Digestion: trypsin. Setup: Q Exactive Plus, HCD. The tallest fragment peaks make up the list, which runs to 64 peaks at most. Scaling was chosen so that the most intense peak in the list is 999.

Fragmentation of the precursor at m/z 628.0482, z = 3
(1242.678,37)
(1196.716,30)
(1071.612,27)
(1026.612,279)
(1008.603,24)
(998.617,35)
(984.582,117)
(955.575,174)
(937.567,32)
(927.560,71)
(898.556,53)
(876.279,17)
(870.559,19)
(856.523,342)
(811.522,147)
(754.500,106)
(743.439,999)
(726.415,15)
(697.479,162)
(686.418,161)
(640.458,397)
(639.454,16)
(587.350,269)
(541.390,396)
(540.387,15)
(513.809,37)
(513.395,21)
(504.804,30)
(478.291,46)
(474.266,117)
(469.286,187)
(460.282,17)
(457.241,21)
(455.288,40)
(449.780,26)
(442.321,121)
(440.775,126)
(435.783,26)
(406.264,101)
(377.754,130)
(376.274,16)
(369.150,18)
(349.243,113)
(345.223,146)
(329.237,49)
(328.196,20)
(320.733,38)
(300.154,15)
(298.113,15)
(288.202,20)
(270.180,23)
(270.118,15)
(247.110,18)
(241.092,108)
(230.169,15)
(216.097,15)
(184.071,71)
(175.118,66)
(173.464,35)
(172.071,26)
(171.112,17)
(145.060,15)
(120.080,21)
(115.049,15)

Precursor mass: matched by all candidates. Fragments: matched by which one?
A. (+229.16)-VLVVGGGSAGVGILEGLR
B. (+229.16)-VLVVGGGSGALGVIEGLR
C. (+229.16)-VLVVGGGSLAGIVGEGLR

B, i.e. (+229.16)-VLVVGGGSGALGVIEGLR.

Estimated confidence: confident, 99%
Labelled peaks:
y7	743.44
b4	640.46
b3	541.39
y8	856.52
b10	1026.61
y5	587.35
b9	955.58
b5	697.48
y6	686.42
b7	811.52
y3	345.22
b2	442.32
y10	984.58
y4	474.27
b6	754.50
y9	927.56
y1	175.12
b8	898.56
b1	329.24
y14	1242.68
a10	998.62
b9-H2O	937.57
b12	1196.72
y11	1071.61
int. GGG	172.07
b10-H2O	1008.60
int. LGV	270.18
a3	513.40
y4-NH3	457.24
y3-NH3	328.20
y2	288.20
a8	870.56
int. LG	171.11
y7-NH3	726.42
int. GG	115.05
int. IEG	300.15
int. SGA	216.10
int. GS	145.06
whole tag	230.17